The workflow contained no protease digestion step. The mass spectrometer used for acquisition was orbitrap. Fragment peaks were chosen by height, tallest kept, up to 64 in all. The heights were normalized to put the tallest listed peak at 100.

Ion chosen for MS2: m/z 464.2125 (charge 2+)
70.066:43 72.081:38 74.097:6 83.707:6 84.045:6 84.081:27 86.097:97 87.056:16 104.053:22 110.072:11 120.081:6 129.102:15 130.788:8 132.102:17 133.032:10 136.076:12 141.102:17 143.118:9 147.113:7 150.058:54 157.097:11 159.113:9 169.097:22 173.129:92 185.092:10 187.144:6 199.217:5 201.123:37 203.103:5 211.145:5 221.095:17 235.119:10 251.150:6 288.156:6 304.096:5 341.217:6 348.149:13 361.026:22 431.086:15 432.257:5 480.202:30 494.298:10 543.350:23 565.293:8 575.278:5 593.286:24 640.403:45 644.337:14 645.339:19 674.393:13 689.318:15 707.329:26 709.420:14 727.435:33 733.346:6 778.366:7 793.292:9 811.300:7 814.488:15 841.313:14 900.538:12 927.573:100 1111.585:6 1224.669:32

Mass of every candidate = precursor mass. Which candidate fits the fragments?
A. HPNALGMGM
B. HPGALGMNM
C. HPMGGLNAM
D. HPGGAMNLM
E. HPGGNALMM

Option C.

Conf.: secure, 99%
Annotation: 70.066 is immonium P | 86.097 is immonium L/I | 87.056 is immonium N | 104.053 is immonium M | 110.072 is immonium H | 150.058 is y1+ | 221.095 is y2+ | 235.119 is b2+ | 348.149 is b3-H2O+ | 480.202 is b5+ | 565.293 is a6+ | 575.278 is b6-H2O+ | 593.286 is b6+ | 689.318 is b7-H2O+ | 707.329 is b7+ | 778.366 is b8+